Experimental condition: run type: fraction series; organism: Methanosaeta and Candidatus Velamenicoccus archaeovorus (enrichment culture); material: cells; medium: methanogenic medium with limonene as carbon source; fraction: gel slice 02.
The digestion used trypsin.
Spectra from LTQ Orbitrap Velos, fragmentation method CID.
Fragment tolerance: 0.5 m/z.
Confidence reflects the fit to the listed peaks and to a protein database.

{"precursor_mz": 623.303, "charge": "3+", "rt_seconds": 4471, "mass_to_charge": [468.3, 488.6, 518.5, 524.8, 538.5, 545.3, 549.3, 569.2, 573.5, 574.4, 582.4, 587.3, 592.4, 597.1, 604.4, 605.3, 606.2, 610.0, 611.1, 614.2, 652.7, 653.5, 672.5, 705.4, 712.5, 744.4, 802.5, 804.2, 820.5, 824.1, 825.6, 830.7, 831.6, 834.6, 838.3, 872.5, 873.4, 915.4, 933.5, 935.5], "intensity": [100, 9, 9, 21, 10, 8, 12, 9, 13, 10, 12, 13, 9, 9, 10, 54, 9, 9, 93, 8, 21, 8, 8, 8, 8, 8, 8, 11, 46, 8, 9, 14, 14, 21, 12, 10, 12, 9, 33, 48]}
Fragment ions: 468.3 is y8 2+, 935.5 is y8, 820.5 is b7, 933.5 is b8, 524.8 is y9 2+, 834.6 is y14 2+, 573.5 is b10 2+ or y10-H2O 2+, 582.4 is y10 2+, 838.3 is y7, 592.4 is b5, 744.4 is b13 2+, 705.4 is b6, 802.5 is b7-H2O, 712.5 is y12 2+
ID: SLDEFLDLPDDQVFSK [90%]
Molecular formula: C84H126N18O30
Calculated mass: 1866.8887 Da
Cleavages seen: 8 of 15
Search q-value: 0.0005
Order taken from the database: S1-L2, D3-E4, D10-V13, F14-K16